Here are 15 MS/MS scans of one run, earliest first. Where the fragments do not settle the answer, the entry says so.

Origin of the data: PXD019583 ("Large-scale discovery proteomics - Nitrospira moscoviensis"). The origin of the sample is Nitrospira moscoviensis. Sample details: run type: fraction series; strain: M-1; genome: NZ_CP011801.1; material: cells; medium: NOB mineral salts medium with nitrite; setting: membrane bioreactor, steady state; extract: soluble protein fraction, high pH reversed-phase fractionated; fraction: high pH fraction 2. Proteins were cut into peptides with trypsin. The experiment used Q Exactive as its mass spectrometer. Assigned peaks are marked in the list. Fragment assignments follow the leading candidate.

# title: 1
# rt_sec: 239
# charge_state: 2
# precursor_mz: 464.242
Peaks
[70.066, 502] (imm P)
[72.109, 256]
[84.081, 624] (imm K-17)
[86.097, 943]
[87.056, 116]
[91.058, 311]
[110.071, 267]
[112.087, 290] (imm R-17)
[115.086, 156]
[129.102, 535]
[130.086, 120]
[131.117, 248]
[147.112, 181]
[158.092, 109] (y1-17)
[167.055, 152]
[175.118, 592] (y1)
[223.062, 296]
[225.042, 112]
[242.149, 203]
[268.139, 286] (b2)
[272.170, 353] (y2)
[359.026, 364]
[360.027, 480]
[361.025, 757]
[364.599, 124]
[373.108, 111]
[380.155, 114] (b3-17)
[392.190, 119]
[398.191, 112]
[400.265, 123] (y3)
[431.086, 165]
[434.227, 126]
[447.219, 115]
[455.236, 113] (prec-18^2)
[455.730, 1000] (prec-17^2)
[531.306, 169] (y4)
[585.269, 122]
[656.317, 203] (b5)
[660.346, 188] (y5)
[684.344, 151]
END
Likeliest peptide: (-17.03)-QREMKPR
Posterior probability: 99%

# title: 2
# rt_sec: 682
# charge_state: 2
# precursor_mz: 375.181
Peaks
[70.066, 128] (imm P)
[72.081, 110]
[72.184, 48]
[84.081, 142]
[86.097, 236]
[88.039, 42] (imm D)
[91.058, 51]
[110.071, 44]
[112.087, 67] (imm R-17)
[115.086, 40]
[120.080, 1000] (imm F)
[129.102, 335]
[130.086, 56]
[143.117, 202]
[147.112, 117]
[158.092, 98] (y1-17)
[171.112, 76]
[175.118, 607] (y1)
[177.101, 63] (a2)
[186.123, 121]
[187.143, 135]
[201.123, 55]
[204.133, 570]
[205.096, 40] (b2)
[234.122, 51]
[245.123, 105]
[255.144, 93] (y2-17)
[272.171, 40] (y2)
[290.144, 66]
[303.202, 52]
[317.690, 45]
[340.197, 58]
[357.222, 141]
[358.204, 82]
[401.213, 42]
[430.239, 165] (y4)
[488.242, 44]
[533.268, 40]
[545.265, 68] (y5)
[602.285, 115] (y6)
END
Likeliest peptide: FGDSAPR
Posterior probability: 99%

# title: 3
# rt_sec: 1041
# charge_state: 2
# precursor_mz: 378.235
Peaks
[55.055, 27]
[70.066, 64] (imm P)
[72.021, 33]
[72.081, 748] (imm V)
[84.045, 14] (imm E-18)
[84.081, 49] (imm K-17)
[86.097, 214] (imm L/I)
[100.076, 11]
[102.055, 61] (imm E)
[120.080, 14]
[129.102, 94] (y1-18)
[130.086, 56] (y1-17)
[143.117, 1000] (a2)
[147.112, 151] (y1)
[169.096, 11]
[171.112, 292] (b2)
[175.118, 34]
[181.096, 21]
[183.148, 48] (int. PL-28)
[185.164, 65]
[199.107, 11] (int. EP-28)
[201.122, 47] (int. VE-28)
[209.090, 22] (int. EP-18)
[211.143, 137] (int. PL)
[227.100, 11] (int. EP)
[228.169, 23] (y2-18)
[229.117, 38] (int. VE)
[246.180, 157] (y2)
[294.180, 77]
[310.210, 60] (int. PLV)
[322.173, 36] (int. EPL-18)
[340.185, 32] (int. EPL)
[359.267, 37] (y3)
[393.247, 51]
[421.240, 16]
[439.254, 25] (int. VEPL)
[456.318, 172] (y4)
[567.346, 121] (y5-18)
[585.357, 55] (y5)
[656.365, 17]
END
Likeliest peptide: AVEPLVK
Posterior probability: 99%

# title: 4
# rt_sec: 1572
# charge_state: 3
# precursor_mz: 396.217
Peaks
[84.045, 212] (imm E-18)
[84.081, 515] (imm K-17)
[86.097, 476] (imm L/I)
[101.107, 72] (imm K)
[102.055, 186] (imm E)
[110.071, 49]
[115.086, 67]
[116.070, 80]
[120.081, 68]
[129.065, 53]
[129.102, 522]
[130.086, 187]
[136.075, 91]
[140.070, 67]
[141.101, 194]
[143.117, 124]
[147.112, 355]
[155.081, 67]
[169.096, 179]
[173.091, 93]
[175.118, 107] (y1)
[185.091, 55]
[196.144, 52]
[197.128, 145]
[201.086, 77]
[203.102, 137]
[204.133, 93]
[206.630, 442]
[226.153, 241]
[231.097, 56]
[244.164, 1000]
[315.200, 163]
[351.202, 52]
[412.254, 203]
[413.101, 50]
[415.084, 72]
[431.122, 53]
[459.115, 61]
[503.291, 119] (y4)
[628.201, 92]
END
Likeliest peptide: QIAEEIAKER
Posterior probability: 60%
Runners-up: TTM(+15.99)FKMIIGK selected as M+1 (5%)

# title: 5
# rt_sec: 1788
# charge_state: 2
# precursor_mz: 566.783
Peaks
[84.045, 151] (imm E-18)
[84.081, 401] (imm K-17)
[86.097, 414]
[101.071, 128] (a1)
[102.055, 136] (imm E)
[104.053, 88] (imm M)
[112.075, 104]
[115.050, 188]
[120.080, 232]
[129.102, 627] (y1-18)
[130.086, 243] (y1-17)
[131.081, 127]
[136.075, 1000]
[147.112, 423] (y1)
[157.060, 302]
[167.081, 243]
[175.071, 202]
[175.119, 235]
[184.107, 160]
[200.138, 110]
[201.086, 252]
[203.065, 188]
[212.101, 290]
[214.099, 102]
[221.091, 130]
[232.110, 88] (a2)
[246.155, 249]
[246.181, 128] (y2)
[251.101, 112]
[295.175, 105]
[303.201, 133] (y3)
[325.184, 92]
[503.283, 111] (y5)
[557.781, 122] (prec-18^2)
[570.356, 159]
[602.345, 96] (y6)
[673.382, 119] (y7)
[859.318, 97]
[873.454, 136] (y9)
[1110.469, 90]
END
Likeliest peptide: QMAEAVAEGVK
Posterior probability: 99%

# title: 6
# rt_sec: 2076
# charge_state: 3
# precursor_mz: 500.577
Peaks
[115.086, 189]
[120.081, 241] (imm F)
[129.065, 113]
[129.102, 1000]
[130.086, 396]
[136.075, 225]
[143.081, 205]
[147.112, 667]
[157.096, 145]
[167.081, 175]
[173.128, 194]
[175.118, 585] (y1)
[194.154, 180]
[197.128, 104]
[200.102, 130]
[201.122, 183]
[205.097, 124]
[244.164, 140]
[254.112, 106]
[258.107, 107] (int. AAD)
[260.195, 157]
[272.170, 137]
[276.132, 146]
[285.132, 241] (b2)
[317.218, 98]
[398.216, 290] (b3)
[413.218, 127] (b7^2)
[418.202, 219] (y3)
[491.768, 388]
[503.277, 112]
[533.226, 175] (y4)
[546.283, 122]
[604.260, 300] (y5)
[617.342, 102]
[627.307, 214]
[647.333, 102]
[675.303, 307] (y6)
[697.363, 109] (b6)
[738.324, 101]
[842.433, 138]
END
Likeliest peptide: FHLVEAQAADQDR
Posterior probability: 99%

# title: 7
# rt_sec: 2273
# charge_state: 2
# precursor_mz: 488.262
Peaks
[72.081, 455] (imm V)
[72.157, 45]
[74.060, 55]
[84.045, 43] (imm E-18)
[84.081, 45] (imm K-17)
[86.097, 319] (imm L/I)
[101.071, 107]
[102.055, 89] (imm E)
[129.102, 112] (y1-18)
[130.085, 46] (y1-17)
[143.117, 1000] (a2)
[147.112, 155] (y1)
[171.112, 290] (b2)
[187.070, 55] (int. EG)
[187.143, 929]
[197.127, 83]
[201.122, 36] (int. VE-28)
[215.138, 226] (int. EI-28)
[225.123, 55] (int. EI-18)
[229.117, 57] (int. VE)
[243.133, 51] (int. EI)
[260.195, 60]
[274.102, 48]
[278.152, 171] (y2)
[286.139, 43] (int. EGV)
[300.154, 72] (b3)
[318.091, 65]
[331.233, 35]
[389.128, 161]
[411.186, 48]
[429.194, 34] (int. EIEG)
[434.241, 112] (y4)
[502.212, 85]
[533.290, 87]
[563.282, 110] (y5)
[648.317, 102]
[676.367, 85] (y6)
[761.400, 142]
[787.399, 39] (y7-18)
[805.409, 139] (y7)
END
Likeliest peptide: AVEIEGVMK
Posterior probability: 99%

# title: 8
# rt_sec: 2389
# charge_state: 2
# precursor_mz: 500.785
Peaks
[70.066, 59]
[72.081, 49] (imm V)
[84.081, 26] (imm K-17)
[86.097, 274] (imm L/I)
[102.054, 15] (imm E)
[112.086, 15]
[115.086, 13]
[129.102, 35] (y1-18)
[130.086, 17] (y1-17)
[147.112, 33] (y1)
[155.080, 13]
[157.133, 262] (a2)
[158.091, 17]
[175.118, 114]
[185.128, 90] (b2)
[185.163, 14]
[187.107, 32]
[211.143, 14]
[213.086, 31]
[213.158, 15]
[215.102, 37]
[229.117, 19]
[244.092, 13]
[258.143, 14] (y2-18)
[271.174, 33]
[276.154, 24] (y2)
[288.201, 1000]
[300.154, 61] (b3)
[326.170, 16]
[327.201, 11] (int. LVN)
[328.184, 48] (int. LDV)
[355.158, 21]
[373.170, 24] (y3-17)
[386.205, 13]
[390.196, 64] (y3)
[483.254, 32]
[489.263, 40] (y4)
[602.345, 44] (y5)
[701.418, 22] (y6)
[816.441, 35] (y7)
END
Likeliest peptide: ALDVLVNEK
Posterior probability: 99%

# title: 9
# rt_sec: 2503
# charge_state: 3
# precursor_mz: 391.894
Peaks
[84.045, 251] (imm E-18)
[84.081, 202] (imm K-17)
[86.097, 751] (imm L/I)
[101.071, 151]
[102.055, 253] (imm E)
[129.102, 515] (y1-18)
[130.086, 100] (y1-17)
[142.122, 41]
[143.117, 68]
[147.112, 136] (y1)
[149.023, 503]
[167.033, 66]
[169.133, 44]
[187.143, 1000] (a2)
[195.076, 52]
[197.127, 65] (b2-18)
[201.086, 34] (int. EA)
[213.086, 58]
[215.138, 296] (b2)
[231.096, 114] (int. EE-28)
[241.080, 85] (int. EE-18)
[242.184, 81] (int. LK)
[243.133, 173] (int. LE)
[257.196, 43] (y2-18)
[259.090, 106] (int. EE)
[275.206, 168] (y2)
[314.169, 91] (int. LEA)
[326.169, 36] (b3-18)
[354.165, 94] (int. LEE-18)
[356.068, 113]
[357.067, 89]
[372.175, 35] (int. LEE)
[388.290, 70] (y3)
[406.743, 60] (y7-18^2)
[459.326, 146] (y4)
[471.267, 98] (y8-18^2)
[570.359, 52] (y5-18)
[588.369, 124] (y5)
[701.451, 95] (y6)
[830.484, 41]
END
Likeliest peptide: TLEELEALKK
Posterior probability: 99%

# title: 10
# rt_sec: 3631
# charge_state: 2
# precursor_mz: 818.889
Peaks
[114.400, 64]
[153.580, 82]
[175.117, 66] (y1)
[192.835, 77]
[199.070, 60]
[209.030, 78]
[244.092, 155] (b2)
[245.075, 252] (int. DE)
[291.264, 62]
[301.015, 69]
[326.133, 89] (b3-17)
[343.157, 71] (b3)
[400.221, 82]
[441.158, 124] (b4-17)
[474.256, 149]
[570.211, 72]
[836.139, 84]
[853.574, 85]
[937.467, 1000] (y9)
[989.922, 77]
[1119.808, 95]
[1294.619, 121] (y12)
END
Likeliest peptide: QDVDELPSVTSAYGR
Posterior probability: 90%

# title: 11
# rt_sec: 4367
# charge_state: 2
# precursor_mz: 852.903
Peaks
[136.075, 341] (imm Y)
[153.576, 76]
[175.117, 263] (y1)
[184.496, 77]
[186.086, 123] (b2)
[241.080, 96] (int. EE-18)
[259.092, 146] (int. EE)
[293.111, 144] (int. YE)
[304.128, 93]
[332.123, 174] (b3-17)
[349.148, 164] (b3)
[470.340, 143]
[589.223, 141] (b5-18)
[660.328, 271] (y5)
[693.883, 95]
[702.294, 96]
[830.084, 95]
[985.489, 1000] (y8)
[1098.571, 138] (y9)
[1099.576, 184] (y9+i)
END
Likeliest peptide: QGYEELPLDELQDR
Posterior probability: 90%

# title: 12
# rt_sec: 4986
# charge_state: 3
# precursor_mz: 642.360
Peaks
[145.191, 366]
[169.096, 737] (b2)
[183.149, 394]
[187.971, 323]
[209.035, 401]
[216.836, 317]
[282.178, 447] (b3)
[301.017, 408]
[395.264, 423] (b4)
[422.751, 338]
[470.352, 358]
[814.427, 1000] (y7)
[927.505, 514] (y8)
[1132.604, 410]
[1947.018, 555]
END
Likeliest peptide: APILVTGAAGFIGFHVAQR
Posterior probability: 90%

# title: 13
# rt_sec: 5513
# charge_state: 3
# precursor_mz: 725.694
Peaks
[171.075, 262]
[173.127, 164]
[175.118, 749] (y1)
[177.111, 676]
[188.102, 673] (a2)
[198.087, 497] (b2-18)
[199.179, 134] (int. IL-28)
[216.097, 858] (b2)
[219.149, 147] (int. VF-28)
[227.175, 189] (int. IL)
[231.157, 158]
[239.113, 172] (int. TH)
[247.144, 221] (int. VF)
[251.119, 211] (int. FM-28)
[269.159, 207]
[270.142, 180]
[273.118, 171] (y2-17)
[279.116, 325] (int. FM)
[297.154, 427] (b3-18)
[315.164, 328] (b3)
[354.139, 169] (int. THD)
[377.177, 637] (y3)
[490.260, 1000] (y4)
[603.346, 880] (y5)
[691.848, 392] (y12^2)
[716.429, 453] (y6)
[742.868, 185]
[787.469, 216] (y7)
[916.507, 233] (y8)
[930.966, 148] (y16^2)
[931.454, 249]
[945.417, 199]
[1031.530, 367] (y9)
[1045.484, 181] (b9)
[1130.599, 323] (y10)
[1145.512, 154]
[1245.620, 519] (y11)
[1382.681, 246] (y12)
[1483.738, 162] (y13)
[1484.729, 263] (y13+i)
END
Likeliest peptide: NTVFMVTHDVDEAILLSDR
Posterior probability: 99%

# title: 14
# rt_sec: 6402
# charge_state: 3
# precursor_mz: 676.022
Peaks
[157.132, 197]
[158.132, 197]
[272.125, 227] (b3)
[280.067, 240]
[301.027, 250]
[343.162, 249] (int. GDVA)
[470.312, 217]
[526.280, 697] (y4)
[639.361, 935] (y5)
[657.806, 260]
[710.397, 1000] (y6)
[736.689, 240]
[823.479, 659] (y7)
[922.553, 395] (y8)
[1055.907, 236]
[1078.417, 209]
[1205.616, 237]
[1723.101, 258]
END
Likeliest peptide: VGDVAYWGAGQVLAIFFGR
Posterior probability: 90%

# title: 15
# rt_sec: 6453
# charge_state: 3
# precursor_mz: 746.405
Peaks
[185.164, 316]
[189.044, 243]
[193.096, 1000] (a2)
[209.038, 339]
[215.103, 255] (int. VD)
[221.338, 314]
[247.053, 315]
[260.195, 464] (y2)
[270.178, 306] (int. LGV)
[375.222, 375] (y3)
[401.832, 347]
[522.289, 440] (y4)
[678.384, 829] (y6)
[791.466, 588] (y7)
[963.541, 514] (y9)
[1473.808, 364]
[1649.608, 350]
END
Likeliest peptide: GYDNTILVVDAITALGVFDIK
Posterior probability: 90%